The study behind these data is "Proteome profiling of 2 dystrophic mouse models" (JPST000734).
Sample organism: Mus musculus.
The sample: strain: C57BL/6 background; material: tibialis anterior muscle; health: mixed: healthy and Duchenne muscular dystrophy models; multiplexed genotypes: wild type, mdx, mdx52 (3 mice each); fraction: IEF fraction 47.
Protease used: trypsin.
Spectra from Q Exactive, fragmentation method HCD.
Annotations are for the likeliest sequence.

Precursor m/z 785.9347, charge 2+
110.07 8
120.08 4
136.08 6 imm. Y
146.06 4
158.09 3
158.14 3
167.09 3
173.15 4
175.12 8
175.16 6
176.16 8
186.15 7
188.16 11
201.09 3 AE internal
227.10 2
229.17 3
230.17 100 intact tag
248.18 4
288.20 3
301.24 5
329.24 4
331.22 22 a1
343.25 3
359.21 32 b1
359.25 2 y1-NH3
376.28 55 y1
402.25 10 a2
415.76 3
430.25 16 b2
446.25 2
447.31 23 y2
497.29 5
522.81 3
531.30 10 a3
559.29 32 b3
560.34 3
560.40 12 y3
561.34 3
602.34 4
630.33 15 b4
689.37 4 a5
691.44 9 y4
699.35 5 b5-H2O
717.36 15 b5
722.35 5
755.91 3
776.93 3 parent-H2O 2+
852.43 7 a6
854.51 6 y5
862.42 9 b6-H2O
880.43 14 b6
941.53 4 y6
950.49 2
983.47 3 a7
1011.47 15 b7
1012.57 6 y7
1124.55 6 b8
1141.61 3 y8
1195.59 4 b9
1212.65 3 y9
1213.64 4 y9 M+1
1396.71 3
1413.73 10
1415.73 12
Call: (+229.16)-EAEASYMLAK(+229.16)
Match confidence: very high
Monoisotopic mass: 1569.8478 Da; Explained intensity: 75%; Protein's organism: Mus musculus; Neutral mass: 1569.855 Da